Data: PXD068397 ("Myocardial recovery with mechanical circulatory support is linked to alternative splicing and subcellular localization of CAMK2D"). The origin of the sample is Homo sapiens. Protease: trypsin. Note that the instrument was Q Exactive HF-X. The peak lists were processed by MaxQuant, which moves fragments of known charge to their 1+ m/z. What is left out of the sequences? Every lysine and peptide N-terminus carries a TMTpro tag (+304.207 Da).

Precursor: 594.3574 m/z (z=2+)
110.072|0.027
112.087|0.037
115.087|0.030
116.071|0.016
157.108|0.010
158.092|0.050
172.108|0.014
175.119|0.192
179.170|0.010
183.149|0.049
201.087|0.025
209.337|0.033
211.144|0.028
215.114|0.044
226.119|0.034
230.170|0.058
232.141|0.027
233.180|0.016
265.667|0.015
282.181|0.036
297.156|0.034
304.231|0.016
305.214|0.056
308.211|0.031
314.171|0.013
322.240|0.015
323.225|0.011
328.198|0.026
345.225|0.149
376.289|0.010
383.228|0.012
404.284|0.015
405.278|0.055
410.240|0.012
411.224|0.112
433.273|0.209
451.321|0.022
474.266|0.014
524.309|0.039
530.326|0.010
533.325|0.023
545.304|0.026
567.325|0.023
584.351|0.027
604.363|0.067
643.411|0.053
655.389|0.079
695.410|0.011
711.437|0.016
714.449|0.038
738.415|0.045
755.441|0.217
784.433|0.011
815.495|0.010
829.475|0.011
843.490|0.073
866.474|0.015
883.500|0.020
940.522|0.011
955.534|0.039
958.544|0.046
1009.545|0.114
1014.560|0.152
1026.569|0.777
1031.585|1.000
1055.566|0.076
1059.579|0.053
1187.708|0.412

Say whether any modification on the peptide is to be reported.
Modifications to report: none.

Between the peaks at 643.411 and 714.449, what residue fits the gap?
With a residue mass of 71.037, alanine (A) matches the gap of 71.038.

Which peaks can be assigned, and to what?
1187.708 [precursor], 755.441 [y(7)], 433.273 [b(1)], 175.119 [y(1)], 345.225 [y(3)], 411.224 [int PIAE], 843.490 [b(5)], 305.214 [intact tag], 405.278 [a(1)], 643.411 [b(3)], 158.092 [y(1)-NH3], 738.415 [y(7)-NH3], 215.114 [y(2)-NH3], 524.309 [int PIAEI], 714.449 [b(4)], 112.087 [immonium R-NH3], 282.181 [int PIA], 232.141 [y(2)], 328.198 [y(3)-NH3], 545.304 [y(5)], 474.266 [y(4)], 314.171 [int IAE], 815.495 [a(5)], 157.108 [y(1)-H2O], 530.326 [b(2)]

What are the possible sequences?
QPIAEIGR (0.99)

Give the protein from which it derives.
Cysteine desulfurase (NFS1, Q9Y697), residues 213 to 220.

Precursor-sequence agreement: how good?
Using the theoretical m/z of 594.3570, one obtains an error of +0.7 ppm.

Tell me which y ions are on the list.
y1, y2, y3, y4, y5 and y7.